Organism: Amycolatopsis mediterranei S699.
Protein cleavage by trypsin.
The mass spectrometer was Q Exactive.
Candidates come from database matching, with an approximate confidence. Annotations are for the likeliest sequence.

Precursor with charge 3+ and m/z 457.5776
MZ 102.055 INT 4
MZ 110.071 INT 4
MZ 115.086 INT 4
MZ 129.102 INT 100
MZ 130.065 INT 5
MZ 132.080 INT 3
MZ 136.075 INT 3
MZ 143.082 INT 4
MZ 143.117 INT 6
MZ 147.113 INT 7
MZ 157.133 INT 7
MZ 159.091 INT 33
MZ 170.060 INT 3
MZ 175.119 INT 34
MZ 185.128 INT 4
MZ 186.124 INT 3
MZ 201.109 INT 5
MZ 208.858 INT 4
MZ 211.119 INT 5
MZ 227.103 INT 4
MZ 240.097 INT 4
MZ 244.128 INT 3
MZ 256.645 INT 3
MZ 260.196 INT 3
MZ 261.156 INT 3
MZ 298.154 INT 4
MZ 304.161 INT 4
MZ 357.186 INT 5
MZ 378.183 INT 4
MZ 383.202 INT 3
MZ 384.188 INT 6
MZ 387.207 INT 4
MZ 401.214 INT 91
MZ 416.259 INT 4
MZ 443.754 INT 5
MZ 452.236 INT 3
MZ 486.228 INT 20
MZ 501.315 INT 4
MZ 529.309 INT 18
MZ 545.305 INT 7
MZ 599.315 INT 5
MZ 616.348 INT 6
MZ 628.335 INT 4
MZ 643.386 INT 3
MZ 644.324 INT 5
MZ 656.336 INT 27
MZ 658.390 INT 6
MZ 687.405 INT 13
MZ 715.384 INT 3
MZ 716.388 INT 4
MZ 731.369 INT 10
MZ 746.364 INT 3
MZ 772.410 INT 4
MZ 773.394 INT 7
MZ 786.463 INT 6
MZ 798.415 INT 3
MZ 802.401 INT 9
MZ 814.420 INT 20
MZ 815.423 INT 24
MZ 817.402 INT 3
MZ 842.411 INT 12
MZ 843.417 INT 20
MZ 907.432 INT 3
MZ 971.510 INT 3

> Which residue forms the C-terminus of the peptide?
It is arginine (R).

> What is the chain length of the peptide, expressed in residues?
11 residues.

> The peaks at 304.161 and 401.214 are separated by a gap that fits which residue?
The step is 97.053; proline (P) has residue mass 97.053 and matches it.

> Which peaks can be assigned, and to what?
y1 175.119
y2 304.161
y3 401.214
y3²⁺ 201.109
y4 529.309
y5 715.384
y6 772.410
b3 357.186
b4 486.228
b5 599.315
b6 656.336
b7 842.411
y3-H2O 383.202
y3-NH3 384.188
y4-NH3²⁺ 256.645
b2-NH3 211.119
a6 628.335
a7 814.420
int(PE) 227.103
immonium E 102.055
immonium W 159.091

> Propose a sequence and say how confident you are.
AREELGWKPER [0.99]

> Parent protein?
UDP-glucose 4-epimerase (RAM_12280, A0A9R0U7S7), residues 297 to 307.